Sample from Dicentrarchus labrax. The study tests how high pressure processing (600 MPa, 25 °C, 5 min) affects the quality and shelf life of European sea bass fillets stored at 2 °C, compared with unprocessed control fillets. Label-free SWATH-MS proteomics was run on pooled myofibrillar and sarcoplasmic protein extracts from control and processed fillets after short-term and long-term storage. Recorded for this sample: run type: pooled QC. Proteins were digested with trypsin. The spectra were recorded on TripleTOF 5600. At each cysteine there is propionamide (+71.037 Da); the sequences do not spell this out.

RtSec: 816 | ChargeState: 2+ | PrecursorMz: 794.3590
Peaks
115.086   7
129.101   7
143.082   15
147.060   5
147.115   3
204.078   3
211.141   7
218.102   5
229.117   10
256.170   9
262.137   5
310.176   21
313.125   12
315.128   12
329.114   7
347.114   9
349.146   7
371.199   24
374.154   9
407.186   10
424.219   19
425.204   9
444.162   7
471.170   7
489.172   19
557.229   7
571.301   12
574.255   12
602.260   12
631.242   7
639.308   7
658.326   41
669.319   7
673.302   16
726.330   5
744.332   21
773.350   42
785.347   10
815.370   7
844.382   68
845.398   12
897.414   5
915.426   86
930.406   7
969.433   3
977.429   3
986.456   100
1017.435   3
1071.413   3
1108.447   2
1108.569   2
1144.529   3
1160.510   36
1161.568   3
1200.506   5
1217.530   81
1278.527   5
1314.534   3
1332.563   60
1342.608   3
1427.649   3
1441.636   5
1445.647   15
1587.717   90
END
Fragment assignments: y1 +K 147.115; y2 +Y 310.176; y3 +N 424.219; y5 +SF 658.326; y6 +D 773.350; y7 +A 844.382; y8 +A 915.426; y9 +A 986.456; y10 +C 1160.510; y11 +G 1217.530; y12 +D 1332.563; y13 +L 1445.647; b2 +AA 143.082; b3 +L 256.170; b4 +D 371.199; b6 +GC 602.260; b7 +A 673.302; b8 +A 744.332; b9 +A 815.370; b10 +D 930.406; b11 +S 1017.435; b13 +FN 1278.527; y3-NH3 407.186; y8-H2O 897.414; y9-NH3 969.433; y11-NH3 1200.506; y12-H2O 1314.534; y13-H2O 1427.649; b8-H2O 726.330; a2 115.086; prec-H2O 2+ 785.347; prec 1587.717; int(LD) 229.117
Top hit: AALDGCAAADSFNYK
Confidence: very strong, 99%
Alternative assignments: none close
Mods: only the fixed ones
Formula: C68H102N18O24S
Precursor error: -0.0 ppm
Explained intensity: 80%
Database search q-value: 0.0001
Protein's organism: Dicentrarchus labrax
Measured neutral mass: 1586.703 Da
Stretches of unproven order: none